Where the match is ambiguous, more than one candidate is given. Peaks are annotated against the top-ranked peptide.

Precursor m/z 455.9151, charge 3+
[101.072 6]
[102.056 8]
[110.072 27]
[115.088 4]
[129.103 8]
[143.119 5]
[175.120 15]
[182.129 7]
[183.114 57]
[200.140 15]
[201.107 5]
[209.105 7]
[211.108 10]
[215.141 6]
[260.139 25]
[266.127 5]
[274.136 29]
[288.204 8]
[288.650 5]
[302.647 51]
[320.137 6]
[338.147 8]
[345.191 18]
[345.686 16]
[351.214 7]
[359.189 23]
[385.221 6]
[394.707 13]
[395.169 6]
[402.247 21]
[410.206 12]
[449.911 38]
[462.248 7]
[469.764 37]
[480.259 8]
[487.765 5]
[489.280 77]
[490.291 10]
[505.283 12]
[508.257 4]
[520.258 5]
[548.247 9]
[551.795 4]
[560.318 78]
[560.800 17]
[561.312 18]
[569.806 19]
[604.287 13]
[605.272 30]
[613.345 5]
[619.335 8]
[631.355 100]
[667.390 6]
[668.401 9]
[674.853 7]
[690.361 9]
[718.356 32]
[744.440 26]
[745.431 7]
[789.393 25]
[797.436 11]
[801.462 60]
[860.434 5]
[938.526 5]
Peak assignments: {"a1": 101.072, "imm. E": 102.056, "imm. H": 110.072, "y1": 175.120, "a2": 200.140, "int. AH": 209.105, "b2-NH3": 211.108, "int. AHG": 266.127, "b5-H2O²⁺": 274.136, "y2": 288.204, "b6-H2O²⁺": 302.647, "int. EAH-H2O": 320.137, "int. EAH": 338.147, "b7-H2O²⁺": 359.189, "y3-NH3": 385.221, "b8-H2O²⁺": 394.707, "int. EAHG": 395.169, "y3": 402.247, "b4-H2O": 410.206, "prec-H2O³⁺": 449.911, "y9²⁺": 469.764, "y4": 489.280, "y10²⁺": 505.283, "b5-NH3": 548.247, "y5": 560.318, "y11-H2O²⁺": 560.800, "y11²⁺": 569.806, "b6-H2O": 604.287, "b6-NH3": 605.272, "y6-H2O": 613.345, "y12²⁺": 619.335, "y6": 631.355, "b7-NH3": 718.356, "y7": 744.440, "b8-NH3": 789.393, "y8": 801.462, "b9-NH3": 860.434, "y9": 938.526}
Peptide: QVEAHGLAASNLR (confidence 0.99)
Mods: none; Chemical formula: C57H96N20O19; Monoisotopic mass: 1364.7161 Da; Intensity explained: 76%; Backbone bonds with an ion: 12 of 12; Protein: Lon protease (lon, Q72CE6); Protein positions: 523-535; Neutral mass: 1364.723 Da

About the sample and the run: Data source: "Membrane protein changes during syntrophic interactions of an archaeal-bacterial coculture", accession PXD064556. Organisms in this study: Nitratidesulfovibrio vulgaris str. Hildenborough and Methanococcus maripaludis S2. Recorded for this sample: material: whole cells; medium: CCMA medium, anaerobic, 37 °C; time: stationary phase. The sample was digested using trypsin. The instrument was Orbitrap Exploris 480, and the fragmentation method was HCD.